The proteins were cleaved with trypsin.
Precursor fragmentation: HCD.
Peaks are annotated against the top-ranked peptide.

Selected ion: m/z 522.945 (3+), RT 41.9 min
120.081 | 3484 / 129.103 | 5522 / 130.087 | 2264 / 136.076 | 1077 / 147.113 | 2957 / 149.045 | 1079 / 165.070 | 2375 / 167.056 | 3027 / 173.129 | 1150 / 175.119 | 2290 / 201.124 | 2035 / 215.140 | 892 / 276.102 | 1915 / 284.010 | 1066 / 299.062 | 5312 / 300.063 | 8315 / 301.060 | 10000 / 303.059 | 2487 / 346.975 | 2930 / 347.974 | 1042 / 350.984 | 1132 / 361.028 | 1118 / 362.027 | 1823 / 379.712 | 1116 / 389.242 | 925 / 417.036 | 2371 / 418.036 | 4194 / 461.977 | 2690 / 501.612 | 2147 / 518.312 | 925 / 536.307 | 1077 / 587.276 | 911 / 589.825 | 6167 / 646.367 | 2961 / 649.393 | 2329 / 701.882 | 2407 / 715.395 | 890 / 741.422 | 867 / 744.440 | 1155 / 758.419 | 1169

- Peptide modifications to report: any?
  Yes, list oxidation on M1.

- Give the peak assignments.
  y1 +K: 147.113
y3 +LE: 389.242
y4 +F: 536.307
y5 +L: 649.393
y10(2+): 589.825
y11(2+) +I: 646.367
b2 +M[Oxidation]Q: 276.102
y1-H2O: 129.103
y1-NH3: 130.087
y12-NH3(2+): 701.882
p-CH4SO(3+): 501.612
imm(F): 120.081

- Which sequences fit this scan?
  M[Oxidation]QISNAEKLFLEK, probability 0.99

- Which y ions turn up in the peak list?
  y1, y3, y4, y5, y10 and y11.

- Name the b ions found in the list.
  b2.

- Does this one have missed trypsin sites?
  missed=1; after K8.